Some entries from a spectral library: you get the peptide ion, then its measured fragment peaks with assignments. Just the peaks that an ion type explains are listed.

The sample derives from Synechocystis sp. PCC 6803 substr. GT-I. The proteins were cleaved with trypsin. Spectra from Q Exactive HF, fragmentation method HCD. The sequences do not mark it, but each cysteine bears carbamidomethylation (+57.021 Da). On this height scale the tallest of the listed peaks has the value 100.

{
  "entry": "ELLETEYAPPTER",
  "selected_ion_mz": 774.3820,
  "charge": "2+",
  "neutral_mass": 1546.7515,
  "masses": [215.139, 243.134, 599.315, 670.351, 833.414, 962.457, 1063.506, 1192.550],
  "heights": [42, 54, 100, 34, 48, 24, 47, 31],
  "ann": ["a2+", "b2+", "y5+", "y6+", "y7+", "y8+", "y9+", "y10+"]
}
Certainty: 0.99

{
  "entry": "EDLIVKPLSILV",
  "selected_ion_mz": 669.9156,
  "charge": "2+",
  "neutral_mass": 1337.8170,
  "masses": [118.087, 199.181, 227.066, 227.175, 231.170, 245.077, 298.176, 340.150, 358.161, 411.260, 426.271, 443.251, 453.234, 471.245, 524.345, 552.303, 570.313, 641.423, 751.508, 769.518, 868.587, 977.567, 981.671, 995.577, 1090.650, 1108.662],
  "heights": [23, 12, 16, 12, 100, 67, 9, 14, 71, 21, 24, 10, 20, 37, 11, 15, 25, 19, 29, 22, 27, 33, 10, 35, 21, 41],
  "ann": ["y1+", "LI-CO internal", "b2-H2O+", "LI internal", "y2+", "b2+", "PLS internal", "b3-H2O+", "b3+", "PLSI internal", "KPLS internal", "a4+", "b4-H2O+", "b4+", "PLSIL internal", "b5-H2O+", "b5+", "y6+", "y7-H2O+", "y7+", "y8+", "b9-H2O+", "y9+", "b9+", "b10-H2O+", "b10+"]
}
Certainty: 0.99

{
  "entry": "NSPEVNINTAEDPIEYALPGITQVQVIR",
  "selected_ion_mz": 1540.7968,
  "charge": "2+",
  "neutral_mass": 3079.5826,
  "masses": [227.102, 326.171, 428.178, 440.213, 515.330, 527.246, 553.298, 624.264, 641.289, 737.347, 742.452, 754.372, 843.505, 952.441, 969.466, 1013.609, 1110.663, 1223.746, 1284.571, 1294.782, 1457.849, 1586.895, 1797.029, 1912.058, 1970.939, 1971.933, 2041.098, 2042.105, 2112.144, 2213.181, 2327.229],
  "heights": [4, 5, 4, 6, 5, 5, 4, 3, 3, 6, 3, 10, 12, 3, 3, 3, 100, 18, 6, 12, 13, 9, 33, 10, 3, 4, 6, 10, 8, 5, 9],
  "ann": ["PE internal", "PEV internal", "b4+", "PEVN internal", "y4+", "b5+", "PEVNI internal", "b6-NH3+", "b6+", "b7-NH3+", "y6+", "b7+", "y7+", "b9-NH3+", "b9+", "y9+", "y10+", "y11+", "b12+", "y12+", "y13+", "y14+", "y16+", "y17+", "b18+", "b18+ isotope", "y18+", "y18+ isotope", "y19+", "y20+", "y21+"]
}
Certainty: 0.99